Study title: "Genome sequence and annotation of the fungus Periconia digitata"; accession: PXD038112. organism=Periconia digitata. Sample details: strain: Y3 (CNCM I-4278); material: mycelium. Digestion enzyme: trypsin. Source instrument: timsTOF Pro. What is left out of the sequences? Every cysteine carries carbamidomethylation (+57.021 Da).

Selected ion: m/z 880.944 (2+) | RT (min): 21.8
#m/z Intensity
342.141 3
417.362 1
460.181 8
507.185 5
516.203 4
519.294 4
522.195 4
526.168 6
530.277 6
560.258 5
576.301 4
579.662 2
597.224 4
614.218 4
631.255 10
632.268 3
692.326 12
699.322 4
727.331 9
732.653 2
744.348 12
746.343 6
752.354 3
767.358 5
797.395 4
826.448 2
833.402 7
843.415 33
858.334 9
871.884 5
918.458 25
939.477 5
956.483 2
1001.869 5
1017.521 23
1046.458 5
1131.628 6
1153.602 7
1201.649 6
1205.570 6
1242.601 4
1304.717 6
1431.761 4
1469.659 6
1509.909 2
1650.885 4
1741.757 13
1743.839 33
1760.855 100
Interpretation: SNQETAIVIDNGSSAVR, probability 0.90
Elemental formula: C71H121N23O29
Intensity explained: 33%
Cleavages seen: 8 of 16
Protein match: Actin-like ATPase domain-containing protein (PDIGIT_LOCUS13669, A0A9W4UPE7)
Residues: 47-63
Protein's organism: Periconia digitata
Observed mass: 1759.873 Da
Stretches of unproven order: S1-Q3, E4-T5, D10-N11, S13-R17
Annotated peaks: 843.415 -> b8+, 918.458 -> y9+, 1017.521 -> y10+, 744.348 -> b7+, 631.255 -> b6+, 727.331 -> b7-NH3+, 1201.649 -> y12+, 1469.659 -> b15-H2O+, 939.477 -> b9-NH3+, 576.301 -> y6+, 1431.761 -> y14+, 1242.601 -> b12+, 519.294 -> y5+, 956.483 -> b9+